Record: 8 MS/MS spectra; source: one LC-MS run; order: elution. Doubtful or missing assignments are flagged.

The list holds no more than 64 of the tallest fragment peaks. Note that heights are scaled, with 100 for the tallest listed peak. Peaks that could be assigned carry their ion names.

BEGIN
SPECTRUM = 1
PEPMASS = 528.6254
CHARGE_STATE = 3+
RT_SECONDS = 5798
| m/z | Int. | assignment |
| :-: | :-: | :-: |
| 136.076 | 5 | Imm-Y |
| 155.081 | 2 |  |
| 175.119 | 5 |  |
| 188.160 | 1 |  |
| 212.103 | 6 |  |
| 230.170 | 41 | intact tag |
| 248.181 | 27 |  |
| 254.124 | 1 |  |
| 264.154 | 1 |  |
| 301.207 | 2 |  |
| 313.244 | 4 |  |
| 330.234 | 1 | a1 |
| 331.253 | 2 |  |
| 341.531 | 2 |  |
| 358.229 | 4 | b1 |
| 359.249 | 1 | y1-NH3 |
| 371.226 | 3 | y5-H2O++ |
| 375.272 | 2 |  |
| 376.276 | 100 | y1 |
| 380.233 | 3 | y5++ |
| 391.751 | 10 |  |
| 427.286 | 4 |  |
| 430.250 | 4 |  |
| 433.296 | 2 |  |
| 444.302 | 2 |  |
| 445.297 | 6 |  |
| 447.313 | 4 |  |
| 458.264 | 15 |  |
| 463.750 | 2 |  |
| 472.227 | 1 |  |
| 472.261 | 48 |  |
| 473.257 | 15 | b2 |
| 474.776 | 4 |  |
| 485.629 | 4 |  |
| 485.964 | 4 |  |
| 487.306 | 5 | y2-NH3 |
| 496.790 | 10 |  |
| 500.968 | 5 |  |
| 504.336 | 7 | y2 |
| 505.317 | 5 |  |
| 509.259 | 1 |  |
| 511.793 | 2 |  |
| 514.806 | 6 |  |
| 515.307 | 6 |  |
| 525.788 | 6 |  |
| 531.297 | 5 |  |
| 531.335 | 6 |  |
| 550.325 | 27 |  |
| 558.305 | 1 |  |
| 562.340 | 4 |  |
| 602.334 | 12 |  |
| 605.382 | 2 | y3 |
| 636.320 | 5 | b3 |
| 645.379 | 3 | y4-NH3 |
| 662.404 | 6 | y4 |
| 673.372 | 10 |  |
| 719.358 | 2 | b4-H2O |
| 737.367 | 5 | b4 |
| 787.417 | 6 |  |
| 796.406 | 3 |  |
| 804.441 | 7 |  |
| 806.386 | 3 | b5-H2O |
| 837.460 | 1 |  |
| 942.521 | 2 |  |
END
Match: [TMT6plex]-QDYTSPGTQK[TMT6plex] via the M+1 peak (prob. 0.90)
Calculated monoisotopic mass: 1581.8404 Da; Protein: Transcription initiation factor TFIID subunit 2 (TAF2, Q6P1X5); Taxon: Homo sapiens

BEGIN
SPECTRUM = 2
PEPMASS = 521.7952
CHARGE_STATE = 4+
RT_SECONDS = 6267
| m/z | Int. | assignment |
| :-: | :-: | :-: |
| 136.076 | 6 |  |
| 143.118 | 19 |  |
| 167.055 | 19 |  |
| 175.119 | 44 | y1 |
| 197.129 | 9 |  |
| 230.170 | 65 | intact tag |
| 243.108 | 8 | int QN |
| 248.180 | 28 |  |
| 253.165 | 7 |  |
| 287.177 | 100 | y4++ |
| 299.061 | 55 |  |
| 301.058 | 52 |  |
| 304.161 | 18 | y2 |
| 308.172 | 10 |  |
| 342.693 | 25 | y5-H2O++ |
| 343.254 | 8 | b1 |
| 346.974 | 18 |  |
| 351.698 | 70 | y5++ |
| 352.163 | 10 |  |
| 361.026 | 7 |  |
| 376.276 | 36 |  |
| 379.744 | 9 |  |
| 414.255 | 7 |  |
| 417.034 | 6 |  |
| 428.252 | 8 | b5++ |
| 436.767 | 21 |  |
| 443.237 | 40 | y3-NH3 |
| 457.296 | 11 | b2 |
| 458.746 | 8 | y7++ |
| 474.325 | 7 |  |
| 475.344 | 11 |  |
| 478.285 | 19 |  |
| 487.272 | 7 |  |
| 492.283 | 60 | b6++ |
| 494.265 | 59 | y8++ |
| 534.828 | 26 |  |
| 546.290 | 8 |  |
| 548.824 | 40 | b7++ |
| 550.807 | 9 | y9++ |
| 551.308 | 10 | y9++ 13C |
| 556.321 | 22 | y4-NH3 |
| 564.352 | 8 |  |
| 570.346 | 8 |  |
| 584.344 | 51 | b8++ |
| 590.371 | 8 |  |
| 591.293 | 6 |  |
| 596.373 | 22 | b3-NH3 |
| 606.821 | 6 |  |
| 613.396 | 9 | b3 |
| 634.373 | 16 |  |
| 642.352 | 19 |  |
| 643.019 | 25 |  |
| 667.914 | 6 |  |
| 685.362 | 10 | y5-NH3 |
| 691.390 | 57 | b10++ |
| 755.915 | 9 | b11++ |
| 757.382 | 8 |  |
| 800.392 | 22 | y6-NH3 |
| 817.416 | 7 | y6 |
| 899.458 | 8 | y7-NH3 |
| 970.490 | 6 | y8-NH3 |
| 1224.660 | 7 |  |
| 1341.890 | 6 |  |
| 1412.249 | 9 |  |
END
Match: [TMT6plex]-LNRQNQIAVDEIRER via the M+1 peak (prob. 0.99)
Calculated monoisotopic mass: 2082.1497 Da; Protein: Myeloperoxidase (MPO, P05164); Taxon: Homo sapiens

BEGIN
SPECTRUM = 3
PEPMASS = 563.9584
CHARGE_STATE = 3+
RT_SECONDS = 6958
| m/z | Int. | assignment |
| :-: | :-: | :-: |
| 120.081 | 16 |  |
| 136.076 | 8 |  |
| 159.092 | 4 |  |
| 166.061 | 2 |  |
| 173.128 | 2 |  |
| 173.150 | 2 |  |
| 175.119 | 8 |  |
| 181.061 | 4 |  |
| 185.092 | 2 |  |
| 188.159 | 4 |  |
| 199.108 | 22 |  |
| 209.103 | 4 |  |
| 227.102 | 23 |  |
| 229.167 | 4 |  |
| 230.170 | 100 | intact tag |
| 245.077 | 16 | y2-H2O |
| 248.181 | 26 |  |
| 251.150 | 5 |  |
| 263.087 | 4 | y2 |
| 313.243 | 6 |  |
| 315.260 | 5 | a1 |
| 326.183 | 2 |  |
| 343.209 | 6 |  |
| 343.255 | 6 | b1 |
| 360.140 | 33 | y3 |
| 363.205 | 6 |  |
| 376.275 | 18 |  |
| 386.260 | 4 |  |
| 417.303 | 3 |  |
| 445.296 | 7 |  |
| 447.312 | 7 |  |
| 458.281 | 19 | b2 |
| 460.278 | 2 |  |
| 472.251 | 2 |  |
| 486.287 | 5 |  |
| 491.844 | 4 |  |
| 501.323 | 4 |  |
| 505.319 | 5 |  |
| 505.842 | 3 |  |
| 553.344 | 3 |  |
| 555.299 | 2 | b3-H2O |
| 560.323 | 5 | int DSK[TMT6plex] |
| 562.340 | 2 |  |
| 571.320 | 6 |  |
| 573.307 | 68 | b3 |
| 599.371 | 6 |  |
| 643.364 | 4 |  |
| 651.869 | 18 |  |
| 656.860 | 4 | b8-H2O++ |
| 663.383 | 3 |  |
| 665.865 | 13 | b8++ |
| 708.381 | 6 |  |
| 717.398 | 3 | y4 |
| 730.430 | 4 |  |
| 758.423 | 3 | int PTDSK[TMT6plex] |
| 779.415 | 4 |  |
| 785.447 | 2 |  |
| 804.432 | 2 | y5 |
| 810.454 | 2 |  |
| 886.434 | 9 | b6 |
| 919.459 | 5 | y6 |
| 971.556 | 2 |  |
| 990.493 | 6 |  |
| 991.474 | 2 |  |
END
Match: [TMT6plex]-IDDPTDSK[TMT6plex]PED (prob. 0.99)
Calculated monoisotopic mass: 1688.8511 Da; Protein: Calreticulin (CALR, P27797); Taxon: Homo sapiens

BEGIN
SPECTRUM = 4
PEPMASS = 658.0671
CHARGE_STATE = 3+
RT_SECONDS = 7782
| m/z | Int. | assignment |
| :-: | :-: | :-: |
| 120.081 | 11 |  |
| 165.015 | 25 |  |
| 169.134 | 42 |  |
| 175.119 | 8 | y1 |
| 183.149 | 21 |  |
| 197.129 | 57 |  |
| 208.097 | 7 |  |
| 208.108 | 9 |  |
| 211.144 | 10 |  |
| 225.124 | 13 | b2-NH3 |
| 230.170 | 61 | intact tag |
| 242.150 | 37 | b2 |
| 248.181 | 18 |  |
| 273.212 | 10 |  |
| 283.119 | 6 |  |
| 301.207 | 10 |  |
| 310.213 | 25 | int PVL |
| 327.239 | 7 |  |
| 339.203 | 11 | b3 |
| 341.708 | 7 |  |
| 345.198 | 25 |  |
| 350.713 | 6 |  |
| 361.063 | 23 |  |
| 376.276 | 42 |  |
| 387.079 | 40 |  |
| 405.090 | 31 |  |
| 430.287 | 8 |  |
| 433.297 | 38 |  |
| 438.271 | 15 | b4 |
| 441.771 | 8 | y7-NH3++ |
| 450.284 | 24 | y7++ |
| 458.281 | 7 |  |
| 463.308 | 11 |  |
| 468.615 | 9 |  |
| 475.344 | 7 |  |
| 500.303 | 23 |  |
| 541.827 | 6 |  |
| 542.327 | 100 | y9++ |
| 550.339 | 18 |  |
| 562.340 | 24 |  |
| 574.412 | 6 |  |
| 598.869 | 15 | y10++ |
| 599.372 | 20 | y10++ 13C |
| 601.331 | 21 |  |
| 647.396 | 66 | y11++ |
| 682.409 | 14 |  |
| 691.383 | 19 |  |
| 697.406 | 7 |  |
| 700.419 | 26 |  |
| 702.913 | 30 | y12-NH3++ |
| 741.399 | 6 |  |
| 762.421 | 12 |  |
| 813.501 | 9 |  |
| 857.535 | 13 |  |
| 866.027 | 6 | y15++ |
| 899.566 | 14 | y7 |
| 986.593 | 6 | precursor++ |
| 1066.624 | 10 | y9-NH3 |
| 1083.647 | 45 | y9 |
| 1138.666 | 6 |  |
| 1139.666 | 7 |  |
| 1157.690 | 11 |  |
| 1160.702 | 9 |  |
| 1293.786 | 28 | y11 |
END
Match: LQPVLQPLPSPGVGGK[TMT6plex]R (prob. 0.99)
Calculated monoisotopic mass: 1971.1832 Da; Protein: Collagen alpha-3(VI) chain (COL6A3, P12111); Taxon: Homo sapiens

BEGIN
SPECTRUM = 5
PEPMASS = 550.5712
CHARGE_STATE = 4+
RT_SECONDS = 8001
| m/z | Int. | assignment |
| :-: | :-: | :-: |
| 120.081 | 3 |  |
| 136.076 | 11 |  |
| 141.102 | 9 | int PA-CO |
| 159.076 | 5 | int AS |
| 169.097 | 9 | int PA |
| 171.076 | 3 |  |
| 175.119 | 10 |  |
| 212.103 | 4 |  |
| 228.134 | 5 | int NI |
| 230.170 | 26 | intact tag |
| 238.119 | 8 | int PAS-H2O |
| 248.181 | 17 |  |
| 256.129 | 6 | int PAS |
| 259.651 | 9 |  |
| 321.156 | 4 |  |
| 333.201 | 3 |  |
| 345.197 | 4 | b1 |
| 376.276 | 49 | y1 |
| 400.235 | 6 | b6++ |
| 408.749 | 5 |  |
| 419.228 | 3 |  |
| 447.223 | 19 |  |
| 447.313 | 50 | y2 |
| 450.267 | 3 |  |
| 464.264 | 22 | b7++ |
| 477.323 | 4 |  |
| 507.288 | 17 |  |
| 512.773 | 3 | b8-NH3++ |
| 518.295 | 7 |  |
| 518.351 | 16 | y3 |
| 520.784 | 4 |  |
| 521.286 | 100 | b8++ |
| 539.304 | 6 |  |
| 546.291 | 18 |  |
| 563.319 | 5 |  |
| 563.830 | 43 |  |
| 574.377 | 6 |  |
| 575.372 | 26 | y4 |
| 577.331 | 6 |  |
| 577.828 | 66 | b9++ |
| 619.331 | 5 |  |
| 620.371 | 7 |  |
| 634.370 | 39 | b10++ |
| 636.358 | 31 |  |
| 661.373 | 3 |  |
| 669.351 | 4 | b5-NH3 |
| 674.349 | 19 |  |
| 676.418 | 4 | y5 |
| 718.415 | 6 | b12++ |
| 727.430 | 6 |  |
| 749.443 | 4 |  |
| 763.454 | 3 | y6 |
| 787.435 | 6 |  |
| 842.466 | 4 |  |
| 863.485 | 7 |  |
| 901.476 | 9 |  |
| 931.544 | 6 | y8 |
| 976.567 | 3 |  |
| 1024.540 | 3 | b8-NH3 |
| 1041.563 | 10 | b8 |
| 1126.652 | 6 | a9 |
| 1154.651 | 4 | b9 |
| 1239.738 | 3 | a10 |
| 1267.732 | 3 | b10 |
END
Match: [TMT6plex]-DGRGALQNIIPASTGAAK[TMT6plex] via the M+1 peak (prob. 0.99)
Calculated monoisotopic mass: 2197.2585 Da; Protein: Glyceraldehyde-3-phosphate dehydrogenase (GAPDH, P04406); Taxon: Homo sapiens

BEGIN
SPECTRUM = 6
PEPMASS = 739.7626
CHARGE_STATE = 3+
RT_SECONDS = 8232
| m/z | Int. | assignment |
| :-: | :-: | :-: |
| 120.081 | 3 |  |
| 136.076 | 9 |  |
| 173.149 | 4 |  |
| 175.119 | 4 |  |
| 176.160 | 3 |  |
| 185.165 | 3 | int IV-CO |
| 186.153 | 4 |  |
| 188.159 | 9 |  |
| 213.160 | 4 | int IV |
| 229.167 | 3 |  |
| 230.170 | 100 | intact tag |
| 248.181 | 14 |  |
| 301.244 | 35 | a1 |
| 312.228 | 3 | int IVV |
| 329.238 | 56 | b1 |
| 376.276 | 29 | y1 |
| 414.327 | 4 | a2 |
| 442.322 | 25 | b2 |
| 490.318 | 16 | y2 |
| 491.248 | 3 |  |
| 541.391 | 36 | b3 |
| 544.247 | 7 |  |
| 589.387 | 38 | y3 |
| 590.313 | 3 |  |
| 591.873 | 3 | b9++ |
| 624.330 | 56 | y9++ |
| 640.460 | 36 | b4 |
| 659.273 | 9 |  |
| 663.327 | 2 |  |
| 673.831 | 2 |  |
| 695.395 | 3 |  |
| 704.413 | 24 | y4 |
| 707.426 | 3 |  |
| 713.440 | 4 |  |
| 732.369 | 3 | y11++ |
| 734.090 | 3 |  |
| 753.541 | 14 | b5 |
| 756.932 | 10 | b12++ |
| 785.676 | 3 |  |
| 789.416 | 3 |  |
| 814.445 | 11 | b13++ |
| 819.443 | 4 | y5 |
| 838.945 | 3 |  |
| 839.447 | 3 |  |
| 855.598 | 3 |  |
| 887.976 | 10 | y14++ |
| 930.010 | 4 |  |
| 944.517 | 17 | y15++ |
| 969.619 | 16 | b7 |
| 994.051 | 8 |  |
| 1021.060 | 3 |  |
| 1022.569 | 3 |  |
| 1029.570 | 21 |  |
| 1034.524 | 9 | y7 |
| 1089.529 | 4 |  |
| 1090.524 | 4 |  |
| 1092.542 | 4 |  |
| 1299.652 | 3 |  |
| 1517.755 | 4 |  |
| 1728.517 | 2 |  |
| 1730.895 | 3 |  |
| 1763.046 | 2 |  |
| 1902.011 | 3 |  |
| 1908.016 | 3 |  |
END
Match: [TMT6plex]-VIVVITDGRSQDDVNK[TMT6plex] via the M+1 peak (prob. 0.99)
Calculated monoisotopic mass: 2215.2578 Da; Protein: Collagen alpha-1(XIV) chain (COL14A1, Q05707); Taxon: Homo sapiens

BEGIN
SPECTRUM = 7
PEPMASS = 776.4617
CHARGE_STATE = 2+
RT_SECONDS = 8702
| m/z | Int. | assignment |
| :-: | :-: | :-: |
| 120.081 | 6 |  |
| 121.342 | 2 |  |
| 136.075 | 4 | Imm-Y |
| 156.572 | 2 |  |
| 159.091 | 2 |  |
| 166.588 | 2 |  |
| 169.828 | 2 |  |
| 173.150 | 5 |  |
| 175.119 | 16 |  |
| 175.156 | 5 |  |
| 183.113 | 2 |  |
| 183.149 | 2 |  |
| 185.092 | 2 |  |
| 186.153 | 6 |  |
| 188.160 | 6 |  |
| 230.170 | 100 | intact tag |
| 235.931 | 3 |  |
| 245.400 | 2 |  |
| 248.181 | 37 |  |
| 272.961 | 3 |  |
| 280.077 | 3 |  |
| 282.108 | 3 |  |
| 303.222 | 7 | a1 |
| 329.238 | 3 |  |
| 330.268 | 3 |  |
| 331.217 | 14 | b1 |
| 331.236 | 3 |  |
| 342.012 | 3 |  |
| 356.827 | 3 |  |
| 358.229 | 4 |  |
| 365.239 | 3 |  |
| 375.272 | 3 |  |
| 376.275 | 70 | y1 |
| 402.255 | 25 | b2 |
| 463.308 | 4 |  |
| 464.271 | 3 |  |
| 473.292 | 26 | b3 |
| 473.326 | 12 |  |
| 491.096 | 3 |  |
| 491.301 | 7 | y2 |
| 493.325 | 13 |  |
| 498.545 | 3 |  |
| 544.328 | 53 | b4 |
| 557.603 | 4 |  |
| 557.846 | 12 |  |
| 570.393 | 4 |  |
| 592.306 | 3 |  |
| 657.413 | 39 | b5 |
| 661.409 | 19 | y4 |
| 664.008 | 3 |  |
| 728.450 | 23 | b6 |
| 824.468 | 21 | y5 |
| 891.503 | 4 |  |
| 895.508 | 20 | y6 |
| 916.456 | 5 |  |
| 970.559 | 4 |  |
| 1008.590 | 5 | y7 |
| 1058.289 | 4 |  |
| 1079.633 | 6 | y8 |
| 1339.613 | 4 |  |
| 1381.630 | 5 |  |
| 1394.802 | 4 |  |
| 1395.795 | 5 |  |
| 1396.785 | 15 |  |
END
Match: [TMT6plex]-TAAALAYGLDK[TMT6plex] (prob. 0.50); or [TMT6plex]-TAAAIAYGLDK[TMT6plex] (prob. 0.50)

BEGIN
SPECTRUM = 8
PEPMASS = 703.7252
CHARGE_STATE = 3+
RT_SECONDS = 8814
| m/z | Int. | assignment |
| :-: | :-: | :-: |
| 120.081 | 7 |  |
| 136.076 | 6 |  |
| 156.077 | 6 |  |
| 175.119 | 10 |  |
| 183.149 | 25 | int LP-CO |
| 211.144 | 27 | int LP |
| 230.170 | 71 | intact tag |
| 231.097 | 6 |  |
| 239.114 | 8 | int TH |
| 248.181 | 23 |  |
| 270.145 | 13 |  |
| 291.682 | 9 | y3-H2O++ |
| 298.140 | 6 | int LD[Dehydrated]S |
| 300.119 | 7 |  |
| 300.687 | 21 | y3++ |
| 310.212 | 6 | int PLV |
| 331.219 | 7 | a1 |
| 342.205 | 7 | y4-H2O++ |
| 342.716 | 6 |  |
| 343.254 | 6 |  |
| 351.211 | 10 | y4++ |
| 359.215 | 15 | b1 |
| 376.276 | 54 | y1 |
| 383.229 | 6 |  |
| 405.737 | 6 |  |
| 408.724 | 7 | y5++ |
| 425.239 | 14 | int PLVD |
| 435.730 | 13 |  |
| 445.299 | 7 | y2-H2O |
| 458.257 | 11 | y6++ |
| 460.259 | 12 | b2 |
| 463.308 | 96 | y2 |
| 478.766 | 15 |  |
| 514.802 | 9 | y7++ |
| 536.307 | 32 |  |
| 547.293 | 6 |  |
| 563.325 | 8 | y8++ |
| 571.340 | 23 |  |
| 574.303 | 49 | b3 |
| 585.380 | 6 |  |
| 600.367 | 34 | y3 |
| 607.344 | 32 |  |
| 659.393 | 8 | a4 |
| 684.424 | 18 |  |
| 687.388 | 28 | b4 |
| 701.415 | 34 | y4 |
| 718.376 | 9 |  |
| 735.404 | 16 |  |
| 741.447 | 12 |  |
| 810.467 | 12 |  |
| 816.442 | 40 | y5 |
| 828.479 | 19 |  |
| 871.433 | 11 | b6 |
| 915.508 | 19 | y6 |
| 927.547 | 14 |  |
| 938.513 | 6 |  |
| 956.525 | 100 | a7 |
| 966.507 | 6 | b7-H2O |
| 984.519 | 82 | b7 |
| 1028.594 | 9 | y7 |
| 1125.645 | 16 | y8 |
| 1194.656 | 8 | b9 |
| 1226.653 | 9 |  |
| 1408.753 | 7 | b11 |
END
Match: [TMT6plex]-ETNLD[Dehydrated]SLPLVDTHSK[TMT6plex] (prob. 0.60); or [TMT6plex]-ETNLDS[Dehydrated]LPLVDTHSK[TMT6plex] (prob. 0.30)
Protein: Vimentin (VIM, P08670); Taxon: Homo sapiens

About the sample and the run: The sample material stems from Homo sapiens. Conditions of this sample: material: lung tissue; clinical group: never-smoker lung adenocarcinoma without EGFR or ALK alteration; extract: tryptic peptides, high-pH reversed-phase fraction, global proteome; fraction: 8. The digesting enzyme was trypsin. MS/MS on Q Exactive, fragmentation by HCD.